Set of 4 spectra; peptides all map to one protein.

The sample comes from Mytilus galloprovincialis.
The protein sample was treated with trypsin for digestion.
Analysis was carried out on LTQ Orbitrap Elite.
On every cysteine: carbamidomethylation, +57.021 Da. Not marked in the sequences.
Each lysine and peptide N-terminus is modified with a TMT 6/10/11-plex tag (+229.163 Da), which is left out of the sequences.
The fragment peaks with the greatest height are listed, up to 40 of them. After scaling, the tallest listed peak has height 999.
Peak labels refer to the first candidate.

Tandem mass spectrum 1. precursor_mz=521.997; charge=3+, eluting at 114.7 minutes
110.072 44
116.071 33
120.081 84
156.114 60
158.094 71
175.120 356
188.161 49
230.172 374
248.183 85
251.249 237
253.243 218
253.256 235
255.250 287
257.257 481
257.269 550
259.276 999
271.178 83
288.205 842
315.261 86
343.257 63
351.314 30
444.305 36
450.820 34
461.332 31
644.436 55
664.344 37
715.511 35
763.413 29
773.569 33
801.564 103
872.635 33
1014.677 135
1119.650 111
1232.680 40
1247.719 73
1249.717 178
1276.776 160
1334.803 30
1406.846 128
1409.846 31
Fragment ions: 120.08 (immonium F); 158.09 (y1-NH3); 175.12 (y1); 230.17 (whole tag); 271.18 (y2-NH3); 288.21 (y2); 315.26 (a1); 343.26 (b1); 444.31 (b2); 450.82 (b4^2); 664.34 (y5); 763.41 (y6); 773.57 (a3); 801.56 (b3); 1014.68 (b5); 1276.78 (b7)
Possible peptides:
- LTKVNFDLR, probability 0.99

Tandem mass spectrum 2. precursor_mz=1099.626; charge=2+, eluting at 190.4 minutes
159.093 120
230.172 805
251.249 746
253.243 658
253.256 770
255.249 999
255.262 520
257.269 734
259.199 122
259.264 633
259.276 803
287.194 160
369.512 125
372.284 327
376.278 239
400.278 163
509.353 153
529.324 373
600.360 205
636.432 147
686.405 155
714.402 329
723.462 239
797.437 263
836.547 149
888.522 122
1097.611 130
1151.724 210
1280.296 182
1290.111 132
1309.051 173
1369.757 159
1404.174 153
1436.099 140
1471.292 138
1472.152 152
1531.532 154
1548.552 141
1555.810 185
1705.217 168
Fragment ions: 159.09 (immonium W); 230.17 (whole tag); 259.20 (a1); 287.19 (b1); 372.28 (a2); 376.28 (y1); 400.28 (b2); 529.32 (b3); 600.36 (b4); 636.43 (y3); 686.41 (a5); 714.40 (b5); 723.46 (y4); 797.44 (b6-CH4SO); 836.55 (y5); 1151.72 (y8)
Possible peptides:
- GIEANM[+15.9949]WLTTLSFIK, probability 0.99

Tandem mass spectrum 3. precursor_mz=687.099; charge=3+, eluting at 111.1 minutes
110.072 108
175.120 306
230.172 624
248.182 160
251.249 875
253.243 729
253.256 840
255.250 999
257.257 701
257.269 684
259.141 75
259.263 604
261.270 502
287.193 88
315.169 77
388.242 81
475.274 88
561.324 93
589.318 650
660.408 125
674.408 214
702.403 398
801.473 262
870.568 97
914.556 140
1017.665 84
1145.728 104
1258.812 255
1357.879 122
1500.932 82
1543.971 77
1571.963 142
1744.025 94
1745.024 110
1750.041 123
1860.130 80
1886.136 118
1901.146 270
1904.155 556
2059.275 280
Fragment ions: 175.12 (y1); 230.17 (whole tag); 259.14 (y2-NH3); 287.19 (b1); 315.17 (internal-SNI); 388.24 (b2); 475.27 (b3); 561.32 (a4); 589.32 (b4); 660.41 (y6); 674.41 (a5); 702.40 (b5); 801.47 (b6); 914.56 (b7); 1017.67 (y7); 1145.73 (y8); 1258.81 (y9); 1357.88 (y10); 1500.93 (b10); 1543.97 (a11); 1571.96 (b11); 2059.28 (prec)
Possible peptides:
- GTSNIVLQKTAVITR, probability 0.99

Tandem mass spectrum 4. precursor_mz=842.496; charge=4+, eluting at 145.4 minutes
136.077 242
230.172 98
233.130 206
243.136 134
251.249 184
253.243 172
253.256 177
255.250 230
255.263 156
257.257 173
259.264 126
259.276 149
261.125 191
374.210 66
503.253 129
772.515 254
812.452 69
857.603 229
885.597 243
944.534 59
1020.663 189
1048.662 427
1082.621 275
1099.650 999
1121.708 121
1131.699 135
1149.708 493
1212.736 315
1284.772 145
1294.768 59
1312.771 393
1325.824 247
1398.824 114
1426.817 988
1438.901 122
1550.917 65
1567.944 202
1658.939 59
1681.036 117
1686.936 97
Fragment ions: 136.08 (immonium Y); 230.17 (whole tag); 233.13 (internal-PY-CO); 243.14 (internal-IE); 261.13 (internal-PY); 374.21 (internal-PYI); 503.25 (internal-PYIE); 772.52 (b3); 812.45 (internal-PNKEN); 857.60 (a4); 885.60 (b4); 1020.66 (a5); 1048.66 (b5); 1082.62 (y7-NH3); 1099.65 (y7); 1121.71 (a6); 1131.70 (b6-H2O); 1149.71 (b6); 1212.74 (y8); 1284.77 (a7); 1294.77 (b7-H2O); 1312.77 (b7); 1325.82 (y9); 1398.82 (a8); 1426.82 (b8); 1438.90 (y10); 1550.92 (y11-NH3); 1567.94 (y11); 1658.94 (a10); 1681.04 (y12); 1686.94 (b10)
Possible peptides:
- KGQLYTYNPYIEIIIPNKENIR, probability 0.99

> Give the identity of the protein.
Vitellogenin domain-containing protein (MGAL_10B076141, A0A8B6HLJ4).